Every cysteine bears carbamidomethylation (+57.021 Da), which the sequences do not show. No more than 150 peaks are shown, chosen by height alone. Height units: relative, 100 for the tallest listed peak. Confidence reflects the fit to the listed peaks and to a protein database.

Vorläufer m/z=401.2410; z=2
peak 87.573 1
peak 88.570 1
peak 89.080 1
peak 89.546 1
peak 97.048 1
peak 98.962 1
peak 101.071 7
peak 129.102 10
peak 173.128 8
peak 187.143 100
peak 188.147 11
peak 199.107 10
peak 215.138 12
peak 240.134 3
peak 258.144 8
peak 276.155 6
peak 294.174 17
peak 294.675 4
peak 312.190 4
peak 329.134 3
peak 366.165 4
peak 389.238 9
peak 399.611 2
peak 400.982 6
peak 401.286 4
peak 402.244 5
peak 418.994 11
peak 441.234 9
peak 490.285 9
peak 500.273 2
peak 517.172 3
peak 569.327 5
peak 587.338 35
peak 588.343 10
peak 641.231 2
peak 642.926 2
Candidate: TLPTELK
Confidence: likely, 70%
Lower-ranked matches: TLPTLEK [unlikely, 10%]
The peaks leave doubt about the order of one residue pair.
Measured neutral mass: 800.467 Da
Assigned peaks, taking the likeliest candidate:
389.24 y3
490.29 y4
587.34 y5
294.17 y5++
215.14 b2
312.19 b3
129.10 y1-H2O
569.33 y5-H2O
187.14 a2
199.11 int(PT)
441.23 int(LPTE)
188.15 a2 iso1
294.68 y5++ iso1
588.34 y5 iso1

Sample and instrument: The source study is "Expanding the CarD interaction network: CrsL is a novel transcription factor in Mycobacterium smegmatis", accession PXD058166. The origin of the sample is Mycolicibacterium smegmatis. Recorded for this sample: material: cells; genotype: CarD-FLAG; treatment: anhydrotetracycline induction; dose: 1 ng/mL anhydrotetracycline; time: exponential phase (6 h); medium: Middlebrook 7H9 with 0.2% glycerol and 0.05% Tween 80; extract: anti-FLAG immunoprecipitation eluate. The protease used was trypsin. MS2 spectra: HCD, acquired on Orbitrap Fusion Lumos.